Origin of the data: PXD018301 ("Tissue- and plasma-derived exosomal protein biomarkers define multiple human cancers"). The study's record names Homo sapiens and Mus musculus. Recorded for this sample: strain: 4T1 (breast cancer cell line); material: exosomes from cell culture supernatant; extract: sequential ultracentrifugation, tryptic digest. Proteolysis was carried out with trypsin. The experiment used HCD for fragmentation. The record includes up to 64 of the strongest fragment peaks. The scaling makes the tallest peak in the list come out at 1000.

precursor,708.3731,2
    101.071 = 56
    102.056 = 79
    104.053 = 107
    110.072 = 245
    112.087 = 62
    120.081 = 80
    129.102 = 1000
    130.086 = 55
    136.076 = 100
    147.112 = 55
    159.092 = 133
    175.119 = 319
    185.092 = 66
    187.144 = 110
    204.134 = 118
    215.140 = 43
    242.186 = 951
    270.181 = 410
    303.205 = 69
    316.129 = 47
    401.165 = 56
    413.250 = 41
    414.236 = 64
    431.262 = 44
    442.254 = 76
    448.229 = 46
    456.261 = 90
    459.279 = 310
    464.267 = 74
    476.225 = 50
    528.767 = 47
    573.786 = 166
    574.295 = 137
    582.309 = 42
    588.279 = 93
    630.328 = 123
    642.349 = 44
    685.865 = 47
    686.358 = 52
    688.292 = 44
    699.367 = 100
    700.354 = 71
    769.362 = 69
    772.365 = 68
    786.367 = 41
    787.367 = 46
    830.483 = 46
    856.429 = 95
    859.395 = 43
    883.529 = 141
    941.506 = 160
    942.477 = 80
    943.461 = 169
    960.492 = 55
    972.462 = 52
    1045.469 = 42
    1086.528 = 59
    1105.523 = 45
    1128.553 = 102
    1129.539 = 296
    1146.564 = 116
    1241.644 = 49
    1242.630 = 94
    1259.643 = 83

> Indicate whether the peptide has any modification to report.
Yes, modified as follows: carbamidomethylation on the N-terminus.

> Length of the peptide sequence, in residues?
Peptide length = 11 residues.

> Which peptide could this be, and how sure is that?
(cam)-VLWSGLEDQRR
Estimated probability: 0.90

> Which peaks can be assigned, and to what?
101.071 immonium Q, 102.056 immonium E, 112.087 immonium R-NH3, 129.102 a1, 159.092 immonium W, 175.119 y1, 242.186 a2, 270.181 b2, 442.254 y3-NH3, 456.261 b3, 459.279 y3, 573.786 y9++, 582.309 b5-H2O, 630.328 y10++, 699.367 p-H2O++, 856.429 y7-NH3, 942.477 y8-H2O, 943.461 y8-NH3, 960.492 y8, 1128.553 y9-H2O, 1129.539 y9-NH3, 1146.564 y9, 1242.630 y10-NH3, 1259.643 y10

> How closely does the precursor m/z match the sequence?
Error in ppm: 0.0 (calculated m/z 708.3731).